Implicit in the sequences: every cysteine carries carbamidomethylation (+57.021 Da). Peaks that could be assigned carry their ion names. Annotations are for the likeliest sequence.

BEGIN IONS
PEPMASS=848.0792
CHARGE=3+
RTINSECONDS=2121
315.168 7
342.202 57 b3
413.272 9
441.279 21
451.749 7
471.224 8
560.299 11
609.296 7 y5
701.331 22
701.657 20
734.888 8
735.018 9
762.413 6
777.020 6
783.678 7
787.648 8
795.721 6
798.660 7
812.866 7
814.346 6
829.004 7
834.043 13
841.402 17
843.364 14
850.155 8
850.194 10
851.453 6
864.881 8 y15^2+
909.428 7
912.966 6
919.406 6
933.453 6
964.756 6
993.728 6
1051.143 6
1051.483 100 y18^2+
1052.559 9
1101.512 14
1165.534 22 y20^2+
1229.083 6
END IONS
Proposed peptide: LVEVPYLGMEHQSSVTYGNQYK - low
Neutral mass: 2541.216 Da

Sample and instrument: The biological material was derived from Flavobacterium sp. F52. Sample details: strain: DSM2064 (UW101); material: whole cells; medium: minimal A medium with xyloglucan. Peptides were produced with trypsin as the protease. Source instrument: Orbitrap Fusion.